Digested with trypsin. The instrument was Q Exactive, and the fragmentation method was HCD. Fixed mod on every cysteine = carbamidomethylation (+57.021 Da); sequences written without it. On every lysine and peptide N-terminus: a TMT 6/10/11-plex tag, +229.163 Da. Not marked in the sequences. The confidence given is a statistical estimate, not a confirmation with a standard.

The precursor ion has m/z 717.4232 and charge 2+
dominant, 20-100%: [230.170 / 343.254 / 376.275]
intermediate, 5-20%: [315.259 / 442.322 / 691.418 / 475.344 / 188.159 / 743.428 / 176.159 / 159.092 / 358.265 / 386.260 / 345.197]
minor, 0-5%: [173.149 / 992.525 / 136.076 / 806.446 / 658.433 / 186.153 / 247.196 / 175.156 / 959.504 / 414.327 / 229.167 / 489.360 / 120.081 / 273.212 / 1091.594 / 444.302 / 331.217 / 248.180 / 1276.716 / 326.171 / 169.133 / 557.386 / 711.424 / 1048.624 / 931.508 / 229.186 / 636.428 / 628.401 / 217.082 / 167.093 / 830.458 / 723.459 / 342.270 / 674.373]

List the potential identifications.
#1 IVWDSEVK (prob. 99%)

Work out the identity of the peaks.
y1 (376.275), y2 (475.344), y4 (691.418), y5 (806.446), y6 (992.525), y7 (1091.594), b1 (343.254), b2 (442.322), b3 (628.401), b4 (743.428), b5 (830.458), b6 (959.504), y1-18 (358.265), a1 (315.259), a2 (414.327), a6 (931.508), SE internal (217.082), Imm-W (159.092), cleaved tag (230.170)

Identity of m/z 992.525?
m/z 992.525 is labelled y6, which refers to the last 6 residues (WDSEVK), charge 1+.